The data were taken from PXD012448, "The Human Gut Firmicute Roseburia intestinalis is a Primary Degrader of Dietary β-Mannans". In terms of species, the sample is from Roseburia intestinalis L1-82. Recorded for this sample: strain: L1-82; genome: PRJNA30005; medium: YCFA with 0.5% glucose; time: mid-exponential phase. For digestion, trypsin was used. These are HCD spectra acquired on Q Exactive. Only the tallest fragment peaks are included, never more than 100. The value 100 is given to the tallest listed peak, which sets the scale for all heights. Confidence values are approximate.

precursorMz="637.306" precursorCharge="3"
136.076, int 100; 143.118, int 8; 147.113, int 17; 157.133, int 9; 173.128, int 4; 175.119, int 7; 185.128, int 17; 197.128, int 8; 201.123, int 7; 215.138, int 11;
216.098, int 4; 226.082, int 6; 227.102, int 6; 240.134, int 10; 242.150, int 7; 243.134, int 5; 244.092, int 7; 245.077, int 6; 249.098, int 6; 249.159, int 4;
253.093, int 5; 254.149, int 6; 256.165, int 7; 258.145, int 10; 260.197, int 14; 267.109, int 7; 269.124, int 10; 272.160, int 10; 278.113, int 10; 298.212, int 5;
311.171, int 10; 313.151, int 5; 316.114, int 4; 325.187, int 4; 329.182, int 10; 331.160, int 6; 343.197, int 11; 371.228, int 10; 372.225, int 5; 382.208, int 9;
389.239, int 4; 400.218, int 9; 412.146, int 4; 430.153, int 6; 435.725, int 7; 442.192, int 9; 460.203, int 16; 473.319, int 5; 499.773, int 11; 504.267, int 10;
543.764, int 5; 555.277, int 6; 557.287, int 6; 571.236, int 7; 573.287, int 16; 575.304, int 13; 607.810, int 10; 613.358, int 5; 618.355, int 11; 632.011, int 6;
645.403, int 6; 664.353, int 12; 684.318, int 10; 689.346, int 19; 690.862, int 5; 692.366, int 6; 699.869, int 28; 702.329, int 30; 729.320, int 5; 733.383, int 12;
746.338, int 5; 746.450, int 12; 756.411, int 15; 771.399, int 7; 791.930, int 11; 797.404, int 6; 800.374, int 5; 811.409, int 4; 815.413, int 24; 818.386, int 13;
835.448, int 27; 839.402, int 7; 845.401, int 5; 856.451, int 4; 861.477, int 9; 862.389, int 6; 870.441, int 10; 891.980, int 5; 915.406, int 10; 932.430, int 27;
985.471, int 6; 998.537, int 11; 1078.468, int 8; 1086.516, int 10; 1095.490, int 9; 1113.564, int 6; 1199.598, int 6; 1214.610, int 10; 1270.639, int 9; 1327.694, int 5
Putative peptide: SDKEIEIYNENADEIK
Certainty: 99%
Elemental formula: C81H128N20O33 | Calculated monoisotopic mass: 1908.8953 Da | Matched intensity: 40% | From protein: Acyl-CoA thioester hydrolase, YbgC/YbaW family (RIL182_03092, C7GEY4) | Location: 2-17 | Protein's organism: Roseburia intestinalis | Precursor neutral mass: 1908.896 Da | Stretches of unproven order: S1-K3
Identified fragments: 136.08 imm(Y), 147.11 y1+, 260.20 y2+, 313.15 b3-H2O+, 316.11 int. ADE, 331.16 b3+, 371.23 y3-H2O+, 389.24 y3+, 430.15 int. ENAD, 442.19 b4-H2O+, 460.20 b4+, 504.27 y4+, 555.28 b5-H2O+, 557.29 y5-H2O+, 573.29 b5+, 575.30 y5+, 684.32 b6-H2O+, 689.35 y6+, 702.33 b6+, 797.40 b7-H2O+, 800.37 y7-H2O+, 815.41 b7+, 818.39 y7+, 915.41 y8-NH3+, 932.43 y8+, 1078.47 y9-NH3+, 1095.49 y9+
Further peaks fit a co-eluting peptide: KAGLSAIALTDHDTATGIR, 3+, precursor 637.68. Ions: 175.12 y1+, 618.36 y6+, 733.38 y7+, 870.44 y8+, 985.47 y9+, 1086.52 y10+, 1199.60 y11+, 1270.64 y12+